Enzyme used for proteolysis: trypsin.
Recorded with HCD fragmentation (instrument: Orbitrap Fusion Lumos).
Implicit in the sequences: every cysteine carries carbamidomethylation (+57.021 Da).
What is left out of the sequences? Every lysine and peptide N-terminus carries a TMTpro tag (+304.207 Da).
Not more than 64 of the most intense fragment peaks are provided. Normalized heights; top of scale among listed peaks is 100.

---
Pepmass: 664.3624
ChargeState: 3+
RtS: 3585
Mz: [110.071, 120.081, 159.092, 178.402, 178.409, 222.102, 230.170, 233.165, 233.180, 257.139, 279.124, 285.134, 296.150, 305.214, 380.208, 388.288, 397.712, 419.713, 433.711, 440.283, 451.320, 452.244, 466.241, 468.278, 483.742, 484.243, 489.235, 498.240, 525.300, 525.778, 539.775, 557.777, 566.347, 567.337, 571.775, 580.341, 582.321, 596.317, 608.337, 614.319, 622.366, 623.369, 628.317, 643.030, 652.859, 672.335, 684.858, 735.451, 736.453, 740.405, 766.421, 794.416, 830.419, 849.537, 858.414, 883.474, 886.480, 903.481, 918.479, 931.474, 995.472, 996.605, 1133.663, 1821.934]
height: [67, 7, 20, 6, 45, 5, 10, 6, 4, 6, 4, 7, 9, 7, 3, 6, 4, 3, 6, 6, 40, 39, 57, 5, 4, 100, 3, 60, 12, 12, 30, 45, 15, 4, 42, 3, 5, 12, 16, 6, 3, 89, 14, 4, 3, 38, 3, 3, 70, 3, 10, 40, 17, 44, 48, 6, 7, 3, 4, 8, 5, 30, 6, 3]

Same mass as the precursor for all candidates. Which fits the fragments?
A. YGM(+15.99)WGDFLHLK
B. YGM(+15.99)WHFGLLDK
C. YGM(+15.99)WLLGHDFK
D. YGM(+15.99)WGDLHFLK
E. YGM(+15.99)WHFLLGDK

The answer is E. Counting the matched b and y ions gives 7 for A, 13 for B, 7 for C, 7 for D and 17 for E.

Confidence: confident, 99%
Explained peaks:
- imm. H, 110.071
- imm. F, 120.081
- imm. W, 159.092
- internal HF-28, 257.139
- internal HF, 285.134
- cleaved tag, 305.214
- a1, 440.283
- y1, 451.320
- b1, 468.278
- b5-18^2+, 489.235
- b5^2+, 498.240
- b2, 525.300
- y2, 566.347
- y7^2+, 567.337
- b6^2+, 571.775
- b3-64, 608.337
- y3, 623.369
- b7^2+, 628.317
- precursor-64^3+, 643.030
- b3, 672.335
- b8^2+, 684.858
- y4, 736.453
- b4-64, 794.416
- a4, 830.419
- y5, 849.537
- b4, 858.414
- b5-64, 931.474
- b5, 995.472
- y6, 996.605
- y7, 1133.663